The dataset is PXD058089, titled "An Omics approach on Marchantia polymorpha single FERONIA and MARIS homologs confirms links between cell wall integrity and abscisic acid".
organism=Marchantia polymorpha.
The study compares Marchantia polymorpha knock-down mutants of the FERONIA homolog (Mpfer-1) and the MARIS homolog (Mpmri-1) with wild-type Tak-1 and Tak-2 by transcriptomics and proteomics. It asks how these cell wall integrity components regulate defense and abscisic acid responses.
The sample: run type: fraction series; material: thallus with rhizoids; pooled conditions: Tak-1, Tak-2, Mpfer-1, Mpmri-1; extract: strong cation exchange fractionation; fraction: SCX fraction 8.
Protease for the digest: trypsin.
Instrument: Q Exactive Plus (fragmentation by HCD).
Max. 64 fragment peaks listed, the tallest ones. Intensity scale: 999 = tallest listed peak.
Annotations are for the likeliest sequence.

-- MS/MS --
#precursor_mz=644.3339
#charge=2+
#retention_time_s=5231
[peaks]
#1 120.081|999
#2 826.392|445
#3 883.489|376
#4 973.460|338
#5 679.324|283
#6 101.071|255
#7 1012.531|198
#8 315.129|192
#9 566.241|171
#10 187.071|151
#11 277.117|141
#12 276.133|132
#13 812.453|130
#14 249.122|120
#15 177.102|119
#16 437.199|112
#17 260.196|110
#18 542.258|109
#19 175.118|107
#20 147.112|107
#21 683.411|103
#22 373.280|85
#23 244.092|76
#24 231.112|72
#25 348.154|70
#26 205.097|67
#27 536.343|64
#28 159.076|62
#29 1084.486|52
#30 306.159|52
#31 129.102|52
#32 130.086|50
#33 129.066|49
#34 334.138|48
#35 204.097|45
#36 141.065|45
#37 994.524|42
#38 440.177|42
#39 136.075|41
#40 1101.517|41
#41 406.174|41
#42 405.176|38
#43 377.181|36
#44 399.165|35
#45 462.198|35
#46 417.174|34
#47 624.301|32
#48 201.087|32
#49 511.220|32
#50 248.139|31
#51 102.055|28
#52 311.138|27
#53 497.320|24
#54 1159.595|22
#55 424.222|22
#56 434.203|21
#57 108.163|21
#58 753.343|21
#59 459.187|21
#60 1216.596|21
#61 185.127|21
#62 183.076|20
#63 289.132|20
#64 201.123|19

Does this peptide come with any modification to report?
The answer is no.

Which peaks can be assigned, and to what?
101.071 [a(2)], 102.055 [imm E], 120.081 [imm F], 129.066 [b(2)], 129.102 [y(1)-H2O], 130.086 [y(1)-NH3], 136.075 [imm Y], 147.112 [y(1)], 177.102 [internal GF-CO], 183.076 [internal EA-H2O], 201.087 [internal EA], 205.097 [internal GF], 248.139 [a(3)], 249.122 [internal FE-CO], 260.196 [y(2)], 276.133 [b(3)], 277.117 [internal FE], 311.138 [internal FY], 334.138 [internal GFE], 348.154 [internal FEA], 373.280 [y(3)], 377.181 [a(4)], 405.176 [b(4)], 424.222 [internal FYL], 511.220 [internal AEFY], 536.343 [y(4)], 683.411 [y(5)], 812.453 [y(6)], 883.489 [y(7)], 994.524 [y(8)-H2O], 1012.531 [y(8)], 1159.595 [y(9)]

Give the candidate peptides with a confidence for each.
AGFEAEFYLLK
Est. probability: 0.99
Looks chimeric with: ADQFFLEMMR, charge 2, m/z 644.30; its peaks: 175.118 [y(1)], 187.071 [b(2)], 306.159 [y(2)], 315.129 [b(3)], 437.199 [y(3)], 462.198 [b(4)], 566.241 [y(4)], 679.324 [y(5)], 826.392 [y(6)], 973.460 [y(7)], 1101.517 [y(8)]